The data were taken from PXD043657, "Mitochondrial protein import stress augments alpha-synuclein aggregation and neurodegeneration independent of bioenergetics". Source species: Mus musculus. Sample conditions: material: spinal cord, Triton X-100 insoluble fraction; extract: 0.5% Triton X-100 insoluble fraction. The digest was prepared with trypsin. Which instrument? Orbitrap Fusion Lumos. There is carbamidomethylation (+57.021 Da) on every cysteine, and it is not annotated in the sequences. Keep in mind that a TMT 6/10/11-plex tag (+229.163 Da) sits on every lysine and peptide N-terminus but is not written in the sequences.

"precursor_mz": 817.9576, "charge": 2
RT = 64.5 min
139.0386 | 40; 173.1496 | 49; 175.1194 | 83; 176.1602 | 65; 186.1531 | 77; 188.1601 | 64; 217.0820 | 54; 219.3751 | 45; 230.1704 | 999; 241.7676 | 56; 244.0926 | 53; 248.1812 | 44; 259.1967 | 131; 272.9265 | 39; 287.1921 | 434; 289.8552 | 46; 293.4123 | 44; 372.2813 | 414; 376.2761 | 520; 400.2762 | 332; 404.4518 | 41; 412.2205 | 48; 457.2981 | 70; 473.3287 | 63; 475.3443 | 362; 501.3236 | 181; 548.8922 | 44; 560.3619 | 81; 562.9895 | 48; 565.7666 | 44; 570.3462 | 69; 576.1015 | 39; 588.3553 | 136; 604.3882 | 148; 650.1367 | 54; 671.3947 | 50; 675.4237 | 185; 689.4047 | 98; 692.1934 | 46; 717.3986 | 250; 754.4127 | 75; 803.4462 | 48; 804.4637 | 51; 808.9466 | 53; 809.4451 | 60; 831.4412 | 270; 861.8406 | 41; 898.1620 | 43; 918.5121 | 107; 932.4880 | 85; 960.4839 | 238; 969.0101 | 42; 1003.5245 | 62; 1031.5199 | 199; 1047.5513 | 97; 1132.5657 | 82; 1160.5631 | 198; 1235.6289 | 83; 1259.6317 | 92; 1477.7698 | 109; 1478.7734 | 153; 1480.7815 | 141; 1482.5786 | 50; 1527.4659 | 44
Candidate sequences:
1. GITSENEAEVK | 0.99
Mods: only the fixed ones
Chemical formula: C64[13C]8H121N15[15N]2O25
Precursor mass error: +4.8 ppm
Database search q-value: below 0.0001
Protein match: Wolframin (Wfs1, P56695)
Species: Mus musculus
Neutral mass: 1633.901 Da
Fragment annotation: 217.08 internal SE, 230.17 cleaved tag, 244.09 internal EN, 259.20 a_1, 287.19 b_1, 372.28 a_2, 376.28 y_1, 400.28 b_2, 473.33 a_3, 475.34 y_2, 501.32 b_3, 560.36 a_4, 570.35 b_4-18, 588.36 b_4, 604.39 y_3, 675.42 y_4, 689.40 a_5, 717.40 b_5, 803.45 a_6, 804.46 y_5, 808.95 prec-18(2+), 809.45 prec-17(2+), 831.44 b_6, 918.51 y_6, 932.49 a_7, 960.48 b_7, 1003.52 a_8, 1031.52 b_8, 1047.55 y_7, 1132.57 a_9, 1160.56 b_9, 1235.63 y_9, 1259.63 b_10